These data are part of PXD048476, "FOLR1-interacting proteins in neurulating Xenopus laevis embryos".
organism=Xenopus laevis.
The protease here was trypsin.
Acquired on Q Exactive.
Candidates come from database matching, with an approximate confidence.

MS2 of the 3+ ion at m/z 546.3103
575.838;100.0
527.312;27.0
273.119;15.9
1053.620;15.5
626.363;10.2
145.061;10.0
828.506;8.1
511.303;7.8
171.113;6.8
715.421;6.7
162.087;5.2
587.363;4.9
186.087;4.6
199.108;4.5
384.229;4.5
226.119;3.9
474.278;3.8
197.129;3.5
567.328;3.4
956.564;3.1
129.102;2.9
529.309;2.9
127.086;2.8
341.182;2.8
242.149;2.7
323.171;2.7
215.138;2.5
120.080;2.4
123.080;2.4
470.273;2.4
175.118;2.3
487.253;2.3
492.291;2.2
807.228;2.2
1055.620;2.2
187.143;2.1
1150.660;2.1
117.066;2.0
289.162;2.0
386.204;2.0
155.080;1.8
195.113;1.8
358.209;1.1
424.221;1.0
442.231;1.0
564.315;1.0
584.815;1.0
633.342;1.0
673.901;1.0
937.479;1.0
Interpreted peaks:
ion	m/z
y9²⁺	575.838
y8²⁺	527.312
b3	273.119
y8	1053.620
y10²⁺	626.363
b2	145.061
y6	828.506
TP-CO internal	171.113
y5	715.421
y4	587.363
GQ internal	186.087
TP internal	199.108
PQ internal	226.119
y3	474.278
LT-H2O internal	197.129
y9-NH3²⁺	567.328
y7	956.564
QL internal	242.149
PPQ internal	323.171
LT internal	215.138
y7-NH3²⁺	470.273
y1	175.118
b5	487.253
LT-CO internal	187.143
y9	1150.660
a2	117.066
y2	289.162
b4	386.204
PP internal	195.113
a4	358.209
TPPQ internal	424.221
PPQIQ internal	564.315
y11-H2O²⁺	673.901
Top hit: SGQLTPPQIQLK[Carbamidomethyl]NR - 90%
Mods: carbamidomethylation on K12; Monoisotopic mass: 1635.9057 Da; Explained intensity: 85%; Bond coverage: 12 of 13; Observed mass: 1635.909 Da